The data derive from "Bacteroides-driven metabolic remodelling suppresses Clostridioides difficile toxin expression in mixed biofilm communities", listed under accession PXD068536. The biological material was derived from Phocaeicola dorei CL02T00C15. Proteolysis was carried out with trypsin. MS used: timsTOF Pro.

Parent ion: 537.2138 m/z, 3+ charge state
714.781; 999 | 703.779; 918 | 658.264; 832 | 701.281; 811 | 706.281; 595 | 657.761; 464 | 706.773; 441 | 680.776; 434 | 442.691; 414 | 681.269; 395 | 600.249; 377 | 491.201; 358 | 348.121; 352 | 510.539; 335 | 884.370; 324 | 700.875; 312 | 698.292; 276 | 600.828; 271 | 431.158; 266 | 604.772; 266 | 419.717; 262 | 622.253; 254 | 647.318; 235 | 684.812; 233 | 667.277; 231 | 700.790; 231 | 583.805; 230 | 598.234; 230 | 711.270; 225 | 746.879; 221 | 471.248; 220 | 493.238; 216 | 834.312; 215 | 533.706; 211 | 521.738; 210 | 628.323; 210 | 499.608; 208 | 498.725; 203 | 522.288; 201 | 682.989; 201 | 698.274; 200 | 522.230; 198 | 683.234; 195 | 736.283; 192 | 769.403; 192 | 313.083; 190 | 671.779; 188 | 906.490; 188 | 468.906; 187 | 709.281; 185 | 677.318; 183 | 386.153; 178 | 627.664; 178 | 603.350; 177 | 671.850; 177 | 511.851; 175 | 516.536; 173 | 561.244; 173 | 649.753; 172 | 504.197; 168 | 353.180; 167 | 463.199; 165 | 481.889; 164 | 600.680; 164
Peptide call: GEFFHEHWEDNY, probability 0.85
PTMs: none
Elemental formula: C75H88N18O23
Calculated monoisotopic mass: 1608.6270 Da
Matched intensity: 26%
Backbone bonds with an ion: 4 of 11
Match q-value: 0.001
From protein: 6-phosphogluconate dehydrogenase, decarboxylating (gnd, A0A4R4GHJ3)
Location: 467-478
Protein's organism: Phocaeicola dorei
Matched peaks:
431.158 → int. WED
442.691 → b7^2+
463.199 → b4-H2O
561.244 → int. EFFH
600.249 → b9^2+
657.761 → b10^2+
703.779 → y10-NH3^2+
706.281 → b11-NH3^2+
714.781 → b11^2+
884.370 → b7